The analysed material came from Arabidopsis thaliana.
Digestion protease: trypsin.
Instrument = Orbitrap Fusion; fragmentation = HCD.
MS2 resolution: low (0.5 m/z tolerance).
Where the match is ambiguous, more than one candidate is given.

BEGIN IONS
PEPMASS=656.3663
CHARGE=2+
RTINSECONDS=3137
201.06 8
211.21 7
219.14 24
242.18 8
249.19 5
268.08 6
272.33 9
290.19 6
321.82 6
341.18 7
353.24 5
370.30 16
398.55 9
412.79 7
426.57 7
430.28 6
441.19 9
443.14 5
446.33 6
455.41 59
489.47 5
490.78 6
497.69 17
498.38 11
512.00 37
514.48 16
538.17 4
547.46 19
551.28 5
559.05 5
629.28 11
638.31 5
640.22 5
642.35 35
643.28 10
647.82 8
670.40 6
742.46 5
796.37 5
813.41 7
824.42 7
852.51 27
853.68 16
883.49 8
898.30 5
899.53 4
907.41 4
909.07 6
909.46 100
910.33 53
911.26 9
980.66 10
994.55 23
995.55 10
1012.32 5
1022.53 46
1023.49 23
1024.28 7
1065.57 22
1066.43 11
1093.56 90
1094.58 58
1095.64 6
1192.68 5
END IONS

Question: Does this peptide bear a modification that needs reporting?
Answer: Modifications to report: none.

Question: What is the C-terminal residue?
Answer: Threonine, i.e. T.

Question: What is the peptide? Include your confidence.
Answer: IREDQPLGIAVT [near certain, 99%]

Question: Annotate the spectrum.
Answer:
201.06 → y2-H2O
219.14 → y2
242.18 → a2
290.19 → y3
370.30 → b6 2+
455.41 → b8 2+
512.00 → b9 2+
547.46 → b10 2+
642.35 → b5
643.28 → b5 isotope
670.40 → y7
824.42 → a7
852.51 → b7
853.68 → b7 isotope
909.46 → b8
910.33 → b8 isotope
994.55 → a9
1022.53 → b9
1023.49 → b9 isotope
1065.57 → a10
1093.56 → b10
1094.58 → b10 isotope
1192.68 → b11